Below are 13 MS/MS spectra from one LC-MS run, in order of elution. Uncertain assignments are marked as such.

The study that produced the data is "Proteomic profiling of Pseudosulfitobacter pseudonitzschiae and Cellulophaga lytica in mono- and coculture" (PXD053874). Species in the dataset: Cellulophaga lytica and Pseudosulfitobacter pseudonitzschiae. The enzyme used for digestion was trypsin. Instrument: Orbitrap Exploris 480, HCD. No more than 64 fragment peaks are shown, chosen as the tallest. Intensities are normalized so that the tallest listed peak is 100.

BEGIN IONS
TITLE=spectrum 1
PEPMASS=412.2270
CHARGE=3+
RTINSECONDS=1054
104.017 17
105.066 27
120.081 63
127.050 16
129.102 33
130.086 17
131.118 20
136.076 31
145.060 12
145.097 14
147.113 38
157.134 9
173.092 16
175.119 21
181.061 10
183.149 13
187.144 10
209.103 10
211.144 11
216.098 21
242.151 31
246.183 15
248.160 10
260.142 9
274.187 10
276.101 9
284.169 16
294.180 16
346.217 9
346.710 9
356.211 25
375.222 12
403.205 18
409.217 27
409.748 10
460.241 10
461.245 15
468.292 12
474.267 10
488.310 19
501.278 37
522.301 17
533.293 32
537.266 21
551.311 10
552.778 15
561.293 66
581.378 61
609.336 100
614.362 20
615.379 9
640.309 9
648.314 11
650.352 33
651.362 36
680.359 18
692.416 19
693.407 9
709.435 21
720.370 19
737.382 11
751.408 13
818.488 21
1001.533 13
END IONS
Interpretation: IC[+71.0371]EAFRPVTK (confidence 90%)
Species: Cellulophaga lytica
Peak labels: {"immonium F": 120.081, "y1-H2O": 129.102, "y1-NH3": 130.086, "y1": 147.113, "y2": 248.160, "a2": 260.142, "y7 2+": 409.748, "y8 2+": 474.267, "y9-NH3 2+": 552.778, "y9 2+": 561.293, "y7": 818.488}

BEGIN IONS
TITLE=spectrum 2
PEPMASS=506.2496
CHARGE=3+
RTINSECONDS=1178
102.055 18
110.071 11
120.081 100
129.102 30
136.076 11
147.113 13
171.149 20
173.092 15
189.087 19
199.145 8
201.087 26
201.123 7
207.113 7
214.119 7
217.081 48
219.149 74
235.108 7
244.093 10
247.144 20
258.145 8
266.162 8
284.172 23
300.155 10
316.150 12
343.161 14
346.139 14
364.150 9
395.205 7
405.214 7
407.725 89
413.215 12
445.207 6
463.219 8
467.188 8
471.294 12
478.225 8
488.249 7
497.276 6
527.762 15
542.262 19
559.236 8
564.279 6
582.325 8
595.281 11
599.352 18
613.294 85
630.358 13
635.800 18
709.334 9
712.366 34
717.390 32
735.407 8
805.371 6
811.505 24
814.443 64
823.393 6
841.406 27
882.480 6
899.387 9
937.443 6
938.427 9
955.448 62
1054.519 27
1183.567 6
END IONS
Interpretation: VFSEVNEVAEEHK (confidence 99%)
Chemical formula: C66H101N17O24
Species: Cellulophaga lytica
Residues whose order the peaks leave open: none
Peak labels: {"immonium E": 102.055, "immonium H": 110.071, "immonium F": 120.081, "y1-H2O": 129.102, "y1": 147.113, "internal-SE-CO": 189.087, "y3 2+": 207.113, "internal-VN": 214.119, "internal-SE": 217.081, "a2": 219.149, "internal-FS": 235.108, "internal-NE": 244.093, "b2": 247.144, "y2-H2O": 266.162, "y2": 284.172, "internal-SEV": 316.150, "internal-EVN": 343.161, "internal-FSE-H2O": 346.139, "internal-FSE": 364.150, "y3-H2O": 395.205, "y3": 413.215, "b4-H2O": 445.207, "b4": 463.219, "internal-AEEH": 467.188, "y8 2+": 478.225, "y9 2+": 527.762, "y4": 542.262, "y5-H2O": 595.281, "y5": 613.294, "y11 2+": 635.800, "y12 2+": 709.334, "y6": 712.366, "b7": 805.371, "y7-H2O": 823.393, "y7": 841.406, "y8-H2O": 937.443, "y8-NH3": 938.427, "y8": 955.448, "y9": 1054.519, "y10": 1183.567}
Probably mixed in: AEVIQGGPLK (2+, m/z 506.29): b2 201.087, b3 300.155, y5 471.294, y6 599.352, y8 811.505

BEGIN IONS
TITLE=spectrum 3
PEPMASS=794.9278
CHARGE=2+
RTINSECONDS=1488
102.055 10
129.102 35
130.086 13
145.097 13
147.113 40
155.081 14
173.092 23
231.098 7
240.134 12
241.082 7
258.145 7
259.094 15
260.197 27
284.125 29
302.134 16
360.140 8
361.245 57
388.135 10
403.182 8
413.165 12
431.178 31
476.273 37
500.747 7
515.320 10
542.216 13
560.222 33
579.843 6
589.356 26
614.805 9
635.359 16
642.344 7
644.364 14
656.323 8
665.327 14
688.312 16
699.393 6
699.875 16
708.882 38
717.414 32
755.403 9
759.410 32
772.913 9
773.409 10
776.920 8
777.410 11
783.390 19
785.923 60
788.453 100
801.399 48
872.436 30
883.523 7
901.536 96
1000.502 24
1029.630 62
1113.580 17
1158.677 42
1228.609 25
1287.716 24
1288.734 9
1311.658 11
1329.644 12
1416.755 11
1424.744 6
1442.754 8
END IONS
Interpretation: ATEEEKLAQIDTLK (confidence 99%)
Chemical formula: C68H117N17O26
Species: Cellulophaga lytica
Residues whose order the peaks leave open: none
Peak labels: {"immonium E": 102.055, "y1-H2O": 129.102, "y1-NH3": 130.086, "a2": 145.097, "y1": 147.113, "b2-H2O": 155.081, "b2": 173.092, "internal-TE": 231.098, "internal-EK-H2O": 240.134, "internal-EE-H2O": 241.082, "internal-EK": 258.145, "internal-EE": 259.094, "y2": 260.197, "b3-H2O": 284.125, "b3": 302.134, "internal-TEE": 360.140, "y3": 361.245, "internal-EEE": 388.135, "a4": 403.182, "b4-H2O": 413.165, "b4": 431.178, "y4": 476.273, "b9 2+": 500.747, "y9 2+": 515.320, "b5-H2O": 542.216, "b5": 560.222, "y10 2+": 579.843, "y5": 589.356, "b11 2+": 614.805, "y11-H2O 2+": 635.359, "y11 2+": 644.364, "b12-H2O 2+": 656.323, "b12 2+": 665.327, "b6": 688.312, "y12-H2O 2+": 699.875, "y12 2+": 708.882, "y6": 717.414, "y13 2+": 759.410, "a7": 773.409, "b7-H2O": 783.390, "precursor-H2O 2+": 785.923, "y7": 788.453, "b7": 801.399, "b8": 872.436, "y8-H2O": 883.523, "y8": 901.536, "b9": 1000.502, "y9": 1029.630, "b10": 1113.580, "y10": 1158.677, "b11": 1228.609, "y11": 1287.716, "b12-H2O": 1311.658, "b12": 1329.644, "y12": 1416.755, "b13-H2O": 1424.744, "b13": 1442.754}

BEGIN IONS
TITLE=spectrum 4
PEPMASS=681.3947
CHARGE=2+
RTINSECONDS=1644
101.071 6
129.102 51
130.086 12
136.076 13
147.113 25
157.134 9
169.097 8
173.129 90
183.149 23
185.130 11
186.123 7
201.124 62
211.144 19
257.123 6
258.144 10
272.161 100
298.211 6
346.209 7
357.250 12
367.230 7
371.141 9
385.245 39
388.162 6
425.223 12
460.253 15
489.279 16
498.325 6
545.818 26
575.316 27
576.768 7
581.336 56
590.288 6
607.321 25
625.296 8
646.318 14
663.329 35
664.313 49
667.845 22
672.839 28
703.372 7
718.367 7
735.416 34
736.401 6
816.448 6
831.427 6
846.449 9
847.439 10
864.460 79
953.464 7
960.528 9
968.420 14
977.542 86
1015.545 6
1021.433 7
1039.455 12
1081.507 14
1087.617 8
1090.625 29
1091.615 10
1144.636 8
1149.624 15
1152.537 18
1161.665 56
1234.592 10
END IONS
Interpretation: SIALIEKFNAQK (confidence 99%)
Chemical formula: C62H104N16O18
Species: Cellulophaga lytica
Residues whose order the peaks leave open: S1-I2
Peak labels: {"immonium Q": 101.071, "y1-H2O": 129.102, "y1-NH3": 130.086, "y1": 147.113, "internal-IA-CO": 157.134, "a2": 173.129, "internal-IA": 185.130, "b2": 201.124, "y2-NH3": 258.144, "b3": 272.161, "internal-IAL": 298.211, "y3": 346.209, "a4": 357.250, "b4-H2O": 367.230, "b4": 385.245, "y4": 460.253, "y8 2+": 489.279, "b5": 498.325, "y9 2+": 545.818, "y10 2+": 581.336, "y5-NH3": 590.288, "y5": 607.321, "y6": 735.416, "y7-H2O": 846.449, "y7-NH3": 847.439, "y7": 864.460, "y8": 977.542, "b10": 1087.617, "y9": 1090.625, "y10-NH3": 1144.636, "y10": 1161.665}

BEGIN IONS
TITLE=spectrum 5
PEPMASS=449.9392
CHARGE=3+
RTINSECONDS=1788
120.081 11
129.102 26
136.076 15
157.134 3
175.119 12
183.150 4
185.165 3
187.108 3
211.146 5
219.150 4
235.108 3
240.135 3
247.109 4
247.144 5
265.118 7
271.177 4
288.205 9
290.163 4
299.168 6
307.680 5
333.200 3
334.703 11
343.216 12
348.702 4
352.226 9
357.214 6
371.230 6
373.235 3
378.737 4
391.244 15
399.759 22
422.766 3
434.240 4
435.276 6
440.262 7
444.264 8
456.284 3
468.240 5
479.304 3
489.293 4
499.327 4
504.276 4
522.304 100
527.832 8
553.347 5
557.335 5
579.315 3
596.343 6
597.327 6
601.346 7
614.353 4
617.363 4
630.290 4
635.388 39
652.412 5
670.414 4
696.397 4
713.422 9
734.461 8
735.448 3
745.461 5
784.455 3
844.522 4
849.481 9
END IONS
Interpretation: KEIKDVLAYLR (confidence 99%)
Chemical formula: C62H106N16O17
Species: Cellulophaga lytica
Residues whose order the peaks leave open: K1-I3, A8-Y9
Peak labels: {"immonium Y": 136.076, "y1": 175.119, "internal-AY": 235.108, "b2-H2O": 240.135, "y2-NH3": 271.177, "y2": 288.205, "b5-NH3 2+": 299.168, "b5 2+": 307.680, "b6-NH3 2+": 348.702, "b6 2+": 357.214, "b3": 371.230, "y3-NH3": 434.240, "precursor-NH3 3+": 444.264, "internal-IKDV": 456.284, "y8 2+": 489.293, "b4": 499.327, "y4": 522.304, "b5-H2O": 596.343, "b5-NH3": 597.327, "y10-H2O 2+": 601.346, "b5": 614.353, "y5": 635.388, "b6-NH3": 696.397, "b6": 713.422, "y6": 734.461, "y7": 849.481}

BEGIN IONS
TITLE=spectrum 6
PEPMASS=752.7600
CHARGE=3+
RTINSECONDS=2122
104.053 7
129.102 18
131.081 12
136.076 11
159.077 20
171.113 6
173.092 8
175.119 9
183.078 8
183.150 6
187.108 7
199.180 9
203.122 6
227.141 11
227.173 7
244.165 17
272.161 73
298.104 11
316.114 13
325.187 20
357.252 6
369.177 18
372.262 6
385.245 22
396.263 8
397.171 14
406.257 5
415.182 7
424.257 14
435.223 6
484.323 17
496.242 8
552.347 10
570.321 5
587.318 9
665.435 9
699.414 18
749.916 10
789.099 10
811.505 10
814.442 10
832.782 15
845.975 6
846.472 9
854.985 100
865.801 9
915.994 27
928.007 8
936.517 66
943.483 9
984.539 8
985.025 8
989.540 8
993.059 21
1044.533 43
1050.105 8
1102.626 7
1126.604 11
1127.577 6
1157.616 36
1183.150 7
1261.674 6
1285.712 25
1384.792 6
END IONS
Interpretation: SALLYPLNVKITEDSQPIVR (confidence 99%)
Chemical formula: C102H170N26O31
Species: Cellulophaga lytica
Residues whose order the peaks leave open: S1-A2, P6-L7, S15-Q16, P17-V19
Peak labels: {"a2": 131.081, "immonium Y": 136.076, "b2": 159.077, "y1": 175.119, "internal-LL-CO": 199.180, "internal-LL": 227.173, "a3": 244.165, "b3": 272.161, "internal-PLN": 325.187, "a4": 357.252, "b4": 385.245, "internal-PLNV": 424.257, "y4": 484.323, "internal-PLNVK": 552.347, "internal-PLNVKI": 665.435, "y6": 699.414, "y13 2+": 749.916, "y7": 814.442, "y15-H2O 2+": 845.975, "y15-NH3 2+": 846.472, "y15 2+": 854.985, "y16-NH3 2+": 928.007, "y16 2+": 936.517, "y8": 943.483, "y17-NH3 2+": 984.539, "y17 2+": 993.059, "y9": 1044.533, "y10": 1157.616, "y11": 1285.712, "y12": 1384.792}
Probably mixed in: EADVVMLGNLHPSVQMSVIEQMTKKPK (4+, m/z 753.15): b3 316.114, y3 372.262, b4 415.182, y8 989.540, y9 1102.626

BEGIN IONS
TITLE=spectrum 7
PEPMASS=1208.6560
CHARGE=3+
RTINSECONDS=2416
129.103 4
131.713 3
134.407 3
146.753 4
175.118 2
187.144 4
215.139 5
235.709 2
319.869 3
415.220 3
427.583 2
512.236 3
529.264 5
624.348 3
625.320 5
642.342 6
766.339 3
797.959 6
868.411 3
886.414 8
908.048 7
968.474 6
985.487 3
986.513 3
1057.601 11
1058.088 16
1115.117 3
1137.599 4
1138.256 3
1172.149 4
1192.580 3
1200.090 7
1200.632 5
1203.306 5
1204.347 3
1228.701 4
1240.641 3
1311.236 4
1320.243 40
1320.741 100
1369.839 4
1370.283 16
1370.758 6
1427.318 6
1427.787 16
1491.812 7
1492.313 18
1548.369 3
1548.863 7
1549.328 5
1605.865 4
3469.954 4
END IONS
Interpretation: TLAENLEDVPSLIDGQDVIRPLENPIKATGHLR (confidence 90%)
Chemical formula: C158H263N45O52
Species: Cellulophaga lytica
Residues whose order the peaks leave open: T1-L2, A3-E4, E7-D8, P10-I13, G15-L32
Peak labels: {"y1": 175.118, "a2": 187.144, "b2": 215.139, "b4": 415.220, "b5-NH3": 512.236, "b5": 529.264, "b6-NH3": 625.320, "b6": 642.342, "b8-H2O": 868.411, "b8": 886.414, "b9-NH3": 968.474, "b9": 985.487, "y19 2+": 1057.601, "y20 2+": 1115.117, "y24-H2O 2+": 1311.236, "y24 2+": 1320.243, "y24 2+ 13C": 1320.741, "y27 2+": 1491.812, "y27 2+ 13C": 1492.313, "y28 2+": 1548.369, "y28 2+ 13C": 1548.863}

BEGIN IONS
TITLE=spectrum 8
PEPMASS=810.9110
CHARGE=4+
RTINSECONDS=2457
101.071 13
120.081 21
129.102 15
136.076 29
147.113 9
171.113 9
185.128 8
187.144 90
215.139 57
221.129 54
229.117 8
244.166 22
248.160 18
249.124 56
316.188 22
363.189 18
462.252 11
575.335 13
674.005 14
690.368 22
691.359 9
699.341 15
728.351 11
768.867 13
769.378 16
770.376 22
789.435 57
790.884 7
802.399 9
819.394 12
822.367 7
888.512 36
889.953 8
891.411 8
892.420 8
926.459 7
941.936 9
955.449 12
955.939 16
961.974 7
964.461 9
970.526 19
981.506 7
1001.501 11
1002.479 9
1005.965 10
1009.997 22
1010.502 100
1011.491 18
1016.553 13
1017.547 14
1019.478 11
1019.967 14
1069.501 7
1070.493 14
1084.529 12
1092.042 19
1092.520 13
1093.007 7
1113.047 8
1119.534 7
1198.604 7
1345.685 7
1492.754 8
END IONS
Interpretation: TITPGLIDAHC[+71.0371]HFFGLGMNQQVVDLVDTK (confidence 90%)
Species: Cellulophaga lytica
Peak labels: {"immonium Q": 101.071, "immonium F": 120.081, "y1-H2O": 129.102, "y1": 147.113, "a2": 187.144, "b2": 215.139, "y2": 248.160, "b3": 316.188, "y3": 363.189, "y4": 462.252, "y5": 575.335, "y6": 690.368, "y7": 789.435, "y8": 888.512, "b17 2+": 926.459, "y9": 1016.553, "b20 2+": 1113.047}

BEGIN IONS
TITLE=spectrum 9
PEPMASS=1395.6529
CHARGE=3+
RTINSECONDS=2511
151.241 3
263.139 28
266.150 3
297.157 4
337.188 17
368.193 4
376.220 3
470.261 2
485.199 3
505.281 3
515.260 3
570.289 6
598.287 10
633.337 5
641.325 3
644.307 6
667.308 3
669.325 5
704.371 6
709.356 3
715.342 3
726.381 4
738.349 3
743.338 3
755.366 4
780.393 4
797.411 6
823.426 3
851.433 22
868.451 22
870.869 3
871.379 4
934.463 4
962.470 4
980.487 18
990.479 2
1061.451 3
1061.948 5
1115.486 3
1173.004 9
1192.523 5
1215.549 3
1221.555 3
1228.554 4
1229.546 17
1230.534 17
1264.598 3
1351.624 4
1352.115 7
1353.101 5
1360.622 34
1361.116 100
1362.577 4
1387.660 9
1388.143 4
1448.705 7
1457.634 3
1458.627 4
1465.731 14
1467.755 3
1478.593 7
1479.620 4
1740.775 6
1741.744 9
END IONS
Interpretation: IENLQQAAPSGDAGIPPAAPAQAFEPADNLNEEDHDDLPF (confidence 90%)
Chemical formula: C182H270N48O66
Species: Cellulophaga lytica
Residues whose order the peaks leave open: I1-L4, P9-I15, P16-A19, P20-E25, P26-D28, N29-D34, H35-D37, P39-F40
Peak labels: {"y2": 263.139, "internal-PPA": 266.150, "internal-PAQ": 297.157, "internal-PPAA": 337.188, "internal-QAAP": 368.193, "y3": 376.220, "b4": 470.261, "y8-H2O 2+": 485.199, "internal-PPAAPA": 505.281, "internal-PAQAF": 515.260, "internal-PAQAFE": 644.307, "b6-NH3": 709.356, "b6": 726.381, "y6": 743.338, "b7-NH3": 780.393, "b7": 797.411, "b8-NH3": 851.433, "b8": 868.451, "y15 2+": 870.869, "y21 2+": 1192.523, "y25-H2O 2+": 1351.624, "y25-NH3 2+": 1352.115, "y25 2+": 1360.622, "y25 2+ 13C": 1361.116, "b15-NH3": 1448.705, "y12": 1457.634, "y12 13C": 1458.627, "b15": 1465.731}

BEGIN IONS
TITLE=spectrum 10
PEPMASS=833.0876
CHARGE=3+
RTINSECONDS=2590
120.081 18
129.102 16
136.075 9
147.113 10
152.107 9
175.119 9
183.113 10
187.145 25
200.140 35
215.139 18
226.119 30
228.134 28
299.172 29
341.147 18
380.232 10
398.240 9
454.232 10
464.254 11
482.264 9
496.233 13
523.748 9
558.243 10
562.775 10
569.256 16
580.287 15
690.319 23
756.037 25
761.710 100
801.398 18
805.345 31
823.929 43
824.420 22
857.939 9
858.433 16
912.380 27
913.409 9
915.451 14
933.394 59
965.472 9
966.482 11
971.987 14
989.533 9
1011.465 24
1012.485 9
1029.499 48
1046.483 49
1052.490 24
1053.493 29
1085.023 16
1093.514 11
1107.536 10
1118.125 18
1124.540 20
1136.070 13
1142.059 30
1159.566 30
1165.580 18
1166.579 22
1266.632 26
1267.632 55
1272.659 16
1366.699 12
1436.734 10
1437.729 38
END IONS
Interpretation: LTPQDLDIDDVLLLQDGHC[+71.0371]FR (confidence 90%)
Species: Cellulophaga lytica
Peak labels: {"immonium F": 120.081, "y1": 175.119, "a2": 187.145, "b2": 215.139, "internal-PQD": 341.147, "internal-PQDL": 454.232, "y3": 496.233, "y8 2+": 523.748, "internal-PQDLD": 569.256, "y9 2+": 580.287, "y5": 690.319, "y19 3+": 761.710, "y13 2+": 801.398, "y6": 805.345, "y14 2+": 857.939, "y15 2+": 915.451, "y7": 933.394, "y16 2+": 971.987, "y17 2+": 1029.499, "y8": 1046.483, "y18-NH3 2+": 1085.023, "y18 2+": 1093.514, "y19 2+": 1142.059, "y9": 1159.566, "y10": 1272.659}

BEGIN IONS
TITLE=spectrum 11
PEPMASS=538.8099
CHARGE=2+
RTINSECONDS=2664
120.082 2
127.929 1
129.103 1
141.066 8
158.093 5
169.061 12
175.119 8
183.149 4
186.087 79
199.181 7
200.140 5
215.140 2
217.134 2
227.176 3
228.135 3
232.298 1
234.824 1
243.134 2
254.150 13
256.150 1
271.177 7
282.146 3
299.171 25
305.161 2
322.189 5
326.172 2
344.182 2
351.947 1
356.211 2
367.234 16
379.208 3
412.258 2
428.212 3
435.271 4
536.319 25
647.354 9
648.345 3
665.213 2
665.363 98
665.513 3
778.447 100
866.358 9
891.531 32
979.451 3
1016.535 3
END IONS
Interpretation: ANIIETLFR (confidence 99%)
Chemical formula: C49H81N13O14
Species: Cellulophaga lytica
Residues whose order the peaks leave open: A1-N2
Peak labels: {"immonium F": 120.082, "a2": 158.093, "b2-NH3": 169.061, "y1": 175.119, "b2": 186.087, "internal-II-CO": 199.181, "internal-NI-CO": 200.140, "internal-TL": 215.140, "internal-II": 227.176, "internal-NI": 228.135, "internal-IE": 243.134, "a3": 271.177, "b3-NH3": 282.146, "b3": 299.171, "y2-NH3": 305.161, "y2": 322.189, "internal-IET-H2O": 326.172, "internal-IET": 344.182, "b4": 412.258, "y3": 435.271, "y4": 536.319, "y5-H2O": 647.354, "y5": 665.363, "y6": 778.447, "y7": 891.531}

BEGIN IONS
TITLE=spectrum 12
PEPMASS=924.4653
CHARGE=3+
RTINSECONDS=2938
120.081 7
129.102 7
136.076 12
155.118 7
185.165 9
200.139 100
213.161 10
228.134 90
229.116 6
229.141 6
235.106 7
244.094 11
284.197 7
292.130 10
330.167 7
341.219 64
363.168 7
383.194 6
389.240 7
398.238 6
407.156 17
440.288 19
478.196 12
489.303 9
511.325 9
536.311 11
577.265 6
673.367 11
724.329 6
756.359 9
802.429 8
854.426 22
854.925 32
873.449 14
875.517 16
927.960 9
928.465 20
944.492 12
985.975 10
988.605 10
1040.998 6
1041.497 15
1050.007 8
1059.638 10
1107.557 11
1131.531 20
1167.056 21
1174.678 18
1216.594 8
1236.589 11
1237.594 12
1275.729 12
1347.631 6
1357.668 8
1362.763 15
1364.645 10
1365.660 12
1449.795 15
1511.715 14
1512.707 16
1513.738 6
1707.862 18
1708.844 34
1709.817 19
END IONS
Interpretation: NIIVAYQDFPVFQEYAAEHFLEK (confidence 99%)
Chemical formula: C132H187N29O37
Species: Cellulophaga lytica
Residues whose order the peaks leave open: N1-I2, Y6-D8, P10-V11, A17-E18, L21-K23
Peak labels: {"immonium F": 120.081, "y1-H2O": 129.102, "immonium Y": 136.076, "internal-IV-CO": 185.165, "a2": 200.139, "internal-IV": 213.161, "b2": 228.134, "internal-QD": 244.094, "internal-IVA": 284.197, "internal-YQ": 292.130, "b3": 341.219, "internal-AYQ": 363.168, "y3": 389.240, "internal-YQD": 407.156, "b4": 440.288, "internal-AYQD": 478.196, "b5": 511.325, "y4": 536.311, "y5": 673.367, "y12 2+": 756.359, "y14 2+": 854.426, "y14 2+ 13C": 854.925, "y7": 873.449, "y15 2+": 927.960, "y8": 944.492, "y17-NH3 2+": 1040.998, "y9": 1107.557, "y10": 1236.589, "y10 13C": 1237.594, "y11-NH3": 1347.631, "y11": 1364.645, "y12": 1511.715, "y12 13C": 1512.707, "y14": 1707.862}

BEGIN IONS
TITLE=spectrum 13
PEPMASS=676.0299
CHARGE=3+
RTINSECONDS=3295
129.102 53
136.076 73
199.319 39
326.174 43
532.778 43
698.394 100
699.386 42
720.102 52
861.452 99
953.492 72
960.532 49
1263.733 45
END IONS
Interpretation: IGPAASMPLDIVYGFAYLK (confidence 60%) or something unlisted (confidence 40%)
Peak labels: {"y1-H2O": 129.102, "immonium Y": 136.076, "internal-PLD": 326.174, "y6": 698.394, "y7": 861.452, "b10": 953.492, "y8": 960.532}